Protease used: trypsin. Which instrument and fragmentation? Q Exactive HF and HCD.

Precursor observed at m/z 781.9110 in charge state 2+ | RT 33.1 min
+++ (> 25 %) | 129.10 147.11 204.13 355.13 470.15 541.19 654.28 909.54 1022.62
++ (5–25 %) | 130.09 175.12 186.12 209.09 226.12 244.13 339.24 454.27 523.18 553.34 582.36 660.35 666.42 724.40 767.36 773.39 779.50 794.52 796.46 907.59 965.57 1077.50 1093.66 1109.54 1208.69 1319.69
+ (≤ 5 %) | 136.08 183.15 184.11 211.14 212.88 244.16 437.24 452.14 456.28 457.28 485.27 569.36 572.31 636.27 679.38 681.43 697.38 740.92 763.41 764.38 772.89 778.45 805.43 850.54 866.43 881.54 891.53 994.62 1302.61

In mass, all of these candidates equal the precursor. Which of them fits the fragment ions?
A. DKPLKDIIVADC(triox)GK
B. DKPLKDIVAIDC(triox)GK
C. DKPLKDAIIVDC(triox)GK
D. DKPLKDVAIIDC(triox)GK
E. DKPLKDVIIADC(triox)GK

Candidate E: DKPLKDVIIADC(triox)GK. How many b and y ions match? 17 for A, 17 for B, 15 for C, 17 for D and 21 for E.

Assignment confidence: good, 90%
Peak annotations: 129.10 = y1-H2O, 130.09 = y1-NH3, 147.11 = y1, 183.15 = int PL-CO, 186.12 = y2-H2O, 204.13 = y2, 211.14 = int PL, 226.12 = b2-H2O, 244.13 = b2, 339.24 = int KPL, 355.13 = y3, 437.24 = b4-NH3, 452.14 = y4-H2O, 454.27 = b4, 456.28 = int LKDV, 470.15 = y4, 523.18 = y5-H2O, 541.19 = y5, 553.34 = int PLKDV, 582.36 = b5, 654.28 = y6, 660.35 = y12^2, 666.42 = int PLKDVI, 679.38 = b6-H2O, 697.38 = b6, 724.40 = y13^2, 767.36 = y7, 773.39 = precursor-NH3^2, 778.45 = b7-H2O, 796.46 = b7, 866.43 = y8, 881.54 = a8, 891.53 = b8-H2O, 909.54 = b8, 994.62 = a9, 1022.62 = b9, 1093.66 = b10, 1109.54 = y10, 1208.69 = b11, 1319.69 = y12